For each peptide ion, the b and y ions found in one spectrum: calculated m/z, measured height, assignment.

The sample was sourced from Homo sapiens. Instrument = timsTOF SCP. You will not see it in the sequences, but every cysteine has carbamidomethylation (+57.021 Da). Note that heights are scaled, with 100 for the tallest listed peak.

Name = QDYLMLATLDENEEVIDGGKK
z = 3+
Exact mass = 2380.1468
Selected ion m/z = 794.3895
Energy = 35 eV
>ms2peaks
[544.7828] 100.00 [y10^2]
[520.2402] 94.38 [b4]
[389.2507] 76.86 [y4]
[809.4020] 76.27 [y15^2]
[407.1561] 75.63 [b3]
[865.9440] 72.51 [y16^2]
[773.8834] 61.23 [y14^2]
[988.0062] 60.64 [y18^2]
[931.4642] 60.01 [y17^2]
[666.8175] 58.74 [y12^2]
[716.4301] 55.62 [y7]
[723.3596] 55.62 [y13^2]
[504.2776] 54.39 [y5]
[651.2807] 53.12 [b5]
[1088.5582] 52.49 [y10]
[1332.6278] 50.63 [y12]
[244.0928] 50.00 [b2]
[617.3617] 43.75 [y6]
[845.4727] 43.75 [y8]
[974.5153] 39.99 [y9]
[835.4019] 38.75 [b7]
[332.2292] 37.50 [y3]
[1217.6008] 36.87 [y11]
[764.3647] 33.13 [b6]
[609.3041] 30.62 [y11^2]
END

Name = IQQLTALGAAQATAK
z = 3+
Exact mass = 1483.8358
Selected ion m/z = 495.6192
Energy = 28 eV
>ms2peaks
[655.3774] 100.00 [b6]
[319.1976] 91.50 [y3]
[717.3890] 90.67 [y8]
[589.3304] 89.84 [y6]
[660.3675] 76.27 [y7]
[370.2085] 73.73 [b3]
[830.4730] 61.04 [y9]
[483.2926] 52.54 [b4]
[518.2933] 51.71 [y5]
[390.2347] 27.12 [y4]
END

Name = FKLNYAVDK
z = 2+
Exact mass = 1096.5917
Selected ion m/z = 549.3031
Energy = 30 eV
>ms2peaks
[361.2082] 100.00 [y3]
[276.1707] 91.11 [b2]
[666.3610] 74.07 [b5]
[709.3515] 72.61 [y6]
[432.2453] 64.45 [y4]
[262.1397] 62.94 [y2]
[595.3086] 59.28 [y5]
[950.5306] 57.03 [y8]
[389.2547] 45.92 [b3]
[822.4356] 45.19 [y7]
[836.4665] 42.97 [b7]
END

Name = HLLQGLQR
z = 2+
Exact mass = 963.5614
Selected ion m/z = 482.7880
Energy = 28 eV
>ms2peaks
[473.2831] 100.00 [y4]
[251.1503] 93.41 [b2]
[492.2929] 81.84 [b4]
[714.4257] 79.35 [y6]
[827.5098] 42.97 [y7]
END